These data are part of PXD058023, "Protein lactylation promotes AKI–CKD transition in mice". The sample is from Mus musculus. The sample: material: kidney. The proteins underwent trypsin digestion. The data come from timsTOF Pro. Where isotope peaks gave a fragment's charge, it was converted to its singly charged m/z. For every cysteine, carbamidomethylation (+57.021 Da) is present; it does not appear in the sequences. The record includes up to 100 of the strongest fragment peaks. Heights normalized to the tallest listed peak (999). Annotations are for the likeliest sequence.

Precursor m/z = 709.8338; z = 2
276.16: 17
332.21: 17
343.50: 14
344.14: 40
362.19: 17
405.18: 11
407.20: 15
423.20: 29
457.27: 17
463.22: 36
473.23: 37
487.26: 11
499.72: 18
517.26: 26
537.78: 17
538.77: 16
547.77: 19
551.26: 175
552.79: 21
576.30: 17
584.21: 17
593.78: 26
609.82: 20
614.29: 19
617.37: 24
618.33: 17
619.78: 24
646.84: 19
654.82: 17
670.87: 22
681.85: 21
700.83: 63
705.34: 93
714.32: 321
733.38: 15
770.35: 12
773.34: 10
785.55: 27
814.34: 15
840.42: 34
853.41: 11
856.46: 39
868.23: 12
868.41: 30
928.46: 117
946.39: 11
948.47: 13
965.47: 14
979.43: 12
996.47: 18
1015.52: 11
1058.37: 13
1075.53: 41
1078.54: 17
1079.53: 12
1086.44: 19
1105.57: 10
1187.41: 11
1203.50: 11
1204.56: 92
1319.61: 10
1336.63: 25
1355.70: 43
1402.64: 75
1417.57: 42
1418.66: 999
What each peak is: [(276.16, "y2 +TR"), (423.20, "y3 +M(ox)"), (551.26, "y4 +Q"), (714.32, "y5 +Y"), (928.46, "y6 +K(hib)"), (1075.53, "y7 +F"), (1204.56, "y8 +E"), (1319.61, "y9 +D"), (344.14, "b3 +VDE"), (705.34, "b5 +FK(hib)"), (868.41, "b6 +Y"), (996.47, "b7 +Q"), (487.26, "y4-CH4SO"), (593.78, "y8-H2O++"), (979.43, "b7-NH3"), (840.42, "a6"), (700.83, "prec-H2O++"), (1418.66, "prec")]
Ranking:
1) VDEFK(hib)YQM(ox)TR: 90%
Modifications: hydroxyisobutyrylation on K5 and oxidation on M8; Molecular formula: C62H95N15O21S; Theoretical neutral mass: 1417.6548 Da; Error: -1.2 ppm; Bond coverage: 8 of 9; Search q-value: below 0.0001; Protein match: Dimethylglycine dehydrogenase, mitochondrial (Dmgdh, Q9DBT9); Protein positions: 137-146; Order not fixed by the main ion series: T9-R10